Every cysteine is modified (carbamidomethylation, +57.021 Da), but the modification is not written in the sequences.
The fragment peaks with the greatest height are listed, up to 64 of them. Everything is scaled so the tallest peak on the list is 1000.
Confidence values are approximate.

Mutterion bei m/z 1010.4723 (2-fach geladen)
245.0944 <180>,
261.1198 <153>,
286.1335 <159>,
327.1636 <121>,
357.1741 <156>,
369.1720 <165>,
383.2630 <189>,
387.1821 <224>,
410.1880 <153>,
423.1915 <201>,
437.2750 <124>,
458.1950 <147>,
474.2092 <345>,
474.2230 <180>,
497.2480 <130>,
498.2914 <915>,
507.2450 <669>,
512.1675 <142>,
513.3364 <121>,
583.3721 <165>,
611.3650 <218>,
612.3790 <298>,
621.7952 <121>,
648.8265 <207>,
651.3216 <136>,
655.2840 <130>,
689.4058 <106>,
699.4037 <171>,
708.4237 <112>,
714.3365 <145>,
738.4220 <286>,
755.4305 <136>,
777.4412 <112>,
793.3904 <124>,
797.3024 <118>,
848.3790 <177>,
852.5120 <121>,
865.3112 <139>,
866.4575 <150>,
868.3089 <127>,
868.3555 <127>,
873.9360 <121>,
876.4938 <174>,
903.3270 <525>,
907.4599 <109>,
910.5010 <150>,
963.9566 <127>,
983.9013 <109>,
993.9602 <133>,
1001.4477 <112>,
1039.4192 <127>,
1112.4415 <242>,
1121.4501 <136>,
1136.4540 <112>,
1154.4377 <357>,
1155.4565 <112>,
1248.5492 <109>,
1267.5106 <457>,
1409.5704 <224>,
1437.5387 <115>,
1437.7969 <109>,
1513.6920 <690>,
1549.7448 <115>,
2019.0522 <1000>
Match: LLIDGVPSNGNDGNM(ox)PYLD - 60%
Peak annotations:
| m/z | ion |
|---|---|
| 410.1880 | y3 |
| 507.2450 | y4 |
| 1409.5704 | y13 |
| 611.3650 | b6 |
| 708.4237 | b7 |
| 1513.6920 | b15 |
| 437.2750 | b4-H2O |
| 777.4412 | b8-H2O |
| 1001.4477 | p-H2O^2+ |

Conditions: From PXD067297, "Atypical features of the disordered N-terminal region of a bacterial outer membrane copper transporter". Sample: Caulobacter vibrioides NA1000. The sample: strain: NA1000; medium: PYE. Protease for the digest: trypsin. Data were collected on timsTOF Pro.